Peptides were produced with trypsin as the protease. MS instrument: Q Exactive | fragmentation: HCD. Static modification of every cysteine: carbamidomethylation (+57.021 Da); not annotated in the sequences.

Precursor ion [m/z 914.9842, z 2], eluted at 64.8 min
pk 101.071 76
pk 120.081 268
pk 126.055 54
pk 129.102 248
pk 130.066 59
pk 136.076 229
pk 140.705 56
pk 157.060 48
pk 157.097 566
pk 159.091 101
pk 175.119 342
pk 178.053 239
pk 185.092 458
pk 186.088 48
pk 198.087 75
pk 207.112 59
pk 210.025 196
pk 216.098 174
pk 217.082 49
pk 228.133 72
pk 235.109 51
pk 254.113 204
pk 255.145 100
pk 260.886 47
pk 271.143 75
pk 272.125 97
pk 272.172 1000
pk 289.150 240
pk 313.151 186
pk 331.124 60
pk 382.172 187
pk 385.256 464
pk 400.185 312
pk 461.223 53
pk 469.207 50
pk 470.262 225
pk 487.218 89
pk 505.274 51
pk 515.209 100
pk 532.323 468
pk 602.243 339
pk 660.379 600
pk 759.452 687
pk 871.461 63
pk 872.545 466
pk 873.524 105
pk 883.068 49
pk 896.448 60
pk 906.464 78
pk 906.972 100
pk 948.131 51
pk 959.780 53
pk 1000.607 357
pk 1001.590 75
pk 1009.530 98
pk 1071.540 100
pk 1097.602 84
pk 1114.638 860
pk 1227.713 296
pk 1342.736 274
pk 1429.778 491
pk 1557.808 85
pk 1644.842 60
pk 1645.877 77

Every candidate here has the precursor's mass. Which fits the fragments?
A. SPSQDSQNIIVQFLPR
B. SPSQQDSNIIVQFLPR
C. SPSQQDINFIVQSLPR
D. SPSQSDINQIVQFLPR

D; SPSQSDINQIVQFLPR.

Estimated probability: 99%
Ion assignments: 101.071 -> immonium Q; 120.081 -> immonium F; 157.097 -> a2; 175.119 -> y1; 185.092 -> b2; 198.087 -> int. SQ-H2O; 216.098 -> int. SQ; 228.133 -> int. IN; 254.113 -> b3-H2O; 255.145 -> y2-NH3; 272.125 -> b3; 272.172 -> y2; 313.151 -> int. PSQ; 331.124 -> int. QSD; 382.172 -> b4-H2O; 385.256 -> y3; 400.185 -> b4; 469.207 -> b5-H2O; 487.218 -> b5; 515.209 -> int. PSQSD; 532.323 -> y4; 602.243 -> b6; 660.379 -> y5; 759.452 -> y6; 871.461 -> y15++; 872.545 -> y7; 906.464 -> precursor-NH3++; 906.972 -> precursor-NH3++ M+1; 1000.607 -> y8; 1097.602 -> y9-NH3; 1114.638 -> y9; 1227.713 -> y10; 1342.736 -> y11; 1429.778 -> y12; 1557.808 -> b14; 1644.842 -> y14